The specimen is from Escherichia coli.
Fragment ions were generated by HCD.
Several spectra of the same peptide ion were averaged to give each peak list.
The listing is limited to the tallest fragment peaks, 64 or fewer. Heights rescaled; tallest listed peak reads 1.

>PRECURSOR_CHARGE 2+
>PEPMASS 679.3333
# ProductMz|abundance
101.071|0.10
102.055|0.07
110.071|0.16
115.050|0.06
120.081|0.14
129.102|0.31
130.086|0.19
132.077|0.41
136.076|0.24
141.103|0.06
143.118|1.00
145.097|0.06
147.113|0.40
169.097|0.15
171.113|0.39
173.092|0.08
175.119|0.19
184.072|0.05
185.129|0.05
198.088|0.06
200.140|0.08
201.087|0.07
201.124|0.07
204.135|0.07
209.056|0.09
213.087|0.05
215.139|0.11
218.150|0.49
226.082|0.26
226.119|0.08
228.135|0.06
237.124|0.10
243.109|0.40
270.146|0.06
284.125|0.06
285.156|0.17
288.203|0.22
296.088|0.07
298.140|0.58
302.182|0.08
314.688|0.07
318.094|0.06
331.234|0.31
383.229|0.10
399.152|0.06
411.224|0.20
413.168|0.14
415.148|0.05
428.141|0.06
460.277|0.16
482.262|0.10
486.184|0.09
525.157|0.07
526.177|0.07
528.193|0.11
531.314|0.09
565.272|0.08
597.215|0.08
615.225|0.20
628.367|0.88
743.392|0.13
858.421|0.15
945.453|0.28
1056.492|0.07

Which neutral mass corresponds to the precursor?
The neutral mass is 1356.652 Da, from (m/z − 1.00728) × 2.

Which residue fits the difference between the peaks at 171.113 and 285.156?
Observed difference: 114.043. Matching residue: asparagine (N). Residue mass: 114.043.

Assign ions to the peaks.
mz,ion
101.071,Q immonium
102.055,E immonium
129.102,y(1)-H2O
130.086,y(1)-NH3
141.103,int. PA-CO
143.118,a(2)
147.113,y(1)
169.097,int. PA
171.113,b(2)
173.092,int. AE-CO
185.129,int. IA
200.140,y(2)-H2O
201.087,int. AE
201.124,y(2)-NH3
213.087,int. DP
218.150,y(2)
228.135,int. LN
243.109,int. NQ
284.125,int. DPA
285.156,b(3)
298.140,int. PAE
314.688,y(6)^2
318.094,int. SDD
331.234,y(3)
399.152,int. DDPA
411.224,int. PAEI
413.168,int. DPAE
415.148,int. SDDP
460.277,y(4)
482.262,int. PAEIA
531.314,y(5)
628.367,y(6)
743.392,y(7)
858.421,y(8)
945.453,y(9)
1056.492,y(10)-NH3

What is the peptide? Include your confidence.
{"GLNQSDDPAEIAK": 0.99}